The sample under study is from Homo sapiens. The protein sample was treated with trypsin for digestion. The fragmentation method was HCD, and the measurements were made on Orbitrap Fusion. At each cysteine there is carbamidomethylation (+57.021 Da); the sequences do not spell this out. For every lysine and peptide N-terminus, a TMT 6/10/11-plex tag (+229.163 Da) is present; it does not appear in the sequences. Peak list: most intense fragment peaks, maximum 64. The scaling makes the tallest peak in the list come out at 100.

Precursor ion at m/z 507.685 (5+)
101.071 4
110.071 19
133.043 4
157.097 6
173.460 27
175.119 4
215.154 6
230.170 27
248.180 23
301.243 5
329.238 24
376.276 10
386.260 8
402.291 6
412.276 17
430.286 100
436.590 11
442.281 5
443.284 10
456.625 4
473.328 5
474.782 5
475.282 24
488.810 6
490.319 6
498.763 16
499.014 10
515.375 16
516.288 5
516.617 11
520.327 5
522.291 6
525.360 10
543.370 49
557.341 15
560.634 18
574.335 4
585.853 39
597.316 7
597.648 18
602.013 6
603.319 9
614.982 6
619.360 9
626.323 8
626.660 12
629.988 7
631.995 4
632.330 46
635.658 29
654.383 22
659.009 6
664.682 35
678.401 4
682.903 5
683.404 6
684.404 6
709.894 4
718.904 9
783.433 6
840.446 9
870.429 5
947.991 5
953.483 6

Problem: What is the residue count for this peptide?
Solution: 16 amino acid residues.

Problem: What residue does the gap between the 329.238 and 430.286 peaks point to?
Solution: Taking the difference yields 101.048, in agreement with threonine (T), residue mass 101.048.

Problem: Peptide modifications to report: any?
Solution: No reportable modification.

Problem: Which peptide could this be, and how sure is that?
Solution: VTIPSQDQEHGHKENK
Confidence: confident

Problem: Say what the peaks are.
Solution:
mz,ion
101.07,Q immonium
110.07,H immonium
230.17,intact tag
301.24,a1
329.24,b1
376.28,y1
402.29,a2
412.28,b2-H2O
430.29,b2
436.59,y7^3
488.81,y4^2
490.32,y2
515.38,a3
522.29,y9^3
525.36,b3-H2O
543.37,b3
557.34,y5^2
560.63,y10^3
585.85,y6^2
603.32,y11^3
619.36,y3
632.33,y12^3
654.38,y7^2
664.68,y13^3
709.89,y8-H2O^2
718.90,y8^2
840.45,y10^2
947.99,y12^2

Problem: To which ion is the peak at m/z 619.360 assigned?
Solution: Ion y3 is the peak at m/z 619.360: the last 3 residues (ENK), charge 1+.

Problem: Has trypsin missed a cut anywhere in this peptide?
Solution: The sequence shows 1: after K13.

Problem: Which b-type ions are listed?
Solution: b1, b2 and b3.

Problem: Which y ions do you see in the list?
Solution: y1, y2, y3, y4, y5, y6, y7, y8, y9, y10, y11, y12 and y13.